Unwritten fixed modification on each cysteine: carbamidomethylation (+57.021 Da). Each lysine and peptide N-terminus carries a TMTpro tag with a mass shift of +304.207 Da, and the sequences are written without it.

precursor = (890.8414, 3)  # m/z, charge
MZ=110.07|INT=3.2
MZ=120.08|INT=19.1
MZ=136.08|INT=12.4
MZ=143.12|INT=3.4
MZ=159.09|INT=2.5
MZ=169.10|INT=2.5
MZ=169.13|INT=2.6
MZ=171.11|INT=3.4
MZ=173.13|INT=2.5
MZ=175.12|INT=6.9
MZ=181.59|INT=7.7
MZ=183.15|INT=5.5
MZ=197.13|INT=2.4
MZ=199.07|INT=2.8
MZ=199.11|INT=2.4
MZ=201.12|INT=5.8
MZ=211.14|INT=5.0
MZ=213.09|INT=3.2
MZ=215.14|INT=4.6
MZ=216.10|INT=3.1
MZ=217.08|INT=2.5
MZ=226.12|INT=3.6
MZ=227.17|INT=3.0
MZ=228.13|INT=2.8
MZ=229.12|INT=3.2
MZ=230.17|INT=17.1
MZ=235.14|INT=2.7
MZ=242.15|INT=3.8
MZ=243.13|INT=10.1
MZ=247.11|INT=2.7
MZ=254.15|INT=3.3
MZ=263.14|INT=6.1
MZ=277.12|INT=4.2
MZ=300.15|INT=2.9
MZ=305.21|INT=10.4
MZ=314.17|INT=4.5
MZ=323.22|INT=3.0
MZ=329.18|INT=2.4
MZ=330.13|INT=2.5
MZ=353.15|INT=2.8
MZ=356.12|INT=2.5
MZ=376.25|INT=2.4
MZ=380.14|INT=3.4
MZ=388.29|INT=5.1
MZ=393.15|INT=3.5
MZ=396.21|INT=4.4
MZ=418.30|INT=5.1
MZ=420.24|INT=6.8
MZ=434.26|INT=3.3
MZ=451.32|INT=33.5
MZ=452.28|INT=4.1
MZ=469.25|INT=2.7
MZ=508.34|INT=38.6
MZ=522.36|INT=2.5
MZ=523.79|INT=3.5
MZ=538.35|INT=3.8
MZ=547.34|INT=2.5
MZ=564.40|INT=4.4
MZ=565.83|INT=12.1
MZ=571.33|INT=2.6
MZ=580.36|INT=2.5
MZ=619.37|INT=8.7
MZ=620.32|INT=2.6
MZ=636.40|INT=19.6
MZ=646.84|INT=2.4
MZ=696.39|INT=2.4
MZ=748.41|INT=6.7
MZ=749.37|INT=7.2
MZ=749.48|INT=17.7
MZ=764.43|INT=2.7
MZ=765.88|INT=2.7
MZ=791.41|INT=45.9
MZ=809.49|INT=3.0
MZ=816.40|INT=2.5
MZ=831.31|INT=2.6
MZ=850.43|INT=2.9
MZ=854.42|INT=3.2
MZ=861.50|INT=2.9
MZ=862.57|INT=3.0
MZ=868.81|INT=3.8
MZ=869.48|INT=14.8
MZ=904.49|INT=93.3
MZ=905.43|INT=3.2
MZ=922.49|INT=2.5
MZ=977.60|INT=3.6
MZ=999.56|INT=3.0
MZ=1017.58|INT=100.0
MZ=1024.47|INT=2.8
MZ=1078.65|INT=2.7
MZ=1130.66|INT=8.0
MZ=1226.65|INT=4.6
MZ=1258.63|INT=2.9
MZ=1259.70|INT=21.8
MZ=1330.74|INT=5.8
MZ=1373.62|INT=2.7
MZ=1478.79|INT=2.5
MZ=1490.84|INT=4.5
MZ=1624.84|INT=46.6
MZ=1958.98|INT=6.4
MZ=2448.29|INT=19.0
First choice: ELEDLIIEAVYTDIIQGK (very high)
Intensity explained: 59% | Backbone bonds with an ion: 15 of 17 | Protein: COP9 signalosome complex subunit 7b (Cops7b, Q8BV13) | Residues: 127-144 | Protein's organism: Mus musculus | Observed mass: 2669.502 Da
Fragment matches: 136.08 is imm Y, 143.12 is int(AV-28), 171.11 is int(AV), 199.07 is int(TD-18), 201.12 is int(DL-28), 215.14 is int(LE-28), 217.08 is int(TD), 227.17 is int(LI), 229.12 is int(DL), 235.14 is int(VY-28), 242.15 is int(IQ), 243.13 is int(LE), 263.14 is int(VY), 300.15 is int(EAV), 305.21 is cleaved tag, 314.17 is int(IEA), 380.14 is int(YTD), 434.26 is b1, 451.32 is y1, 508.34 is y2, 547.34 is b2, 619.37 is y3-17, 636.40 is y3, 749.48 is y4, 791.41 is b4, 862.57 is y5, 904.49 is b5, 977.60 is y6, 999.56 is b6-18, 1017.58 is b6, 1078.65 is y7, 1130.66 is b7, 1259.70 is b8, 1330.74 is b9

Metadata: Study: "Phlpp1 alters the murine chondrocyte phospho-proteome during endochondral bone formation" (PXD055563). The sample comes from Mus musculus. Conditions of this sample: material: chondrocytes; extract: total protein (unenriched); fraction: 03. Protein digestion was performed with trypsin. Instrument = Orbitrap Fusion Lumos.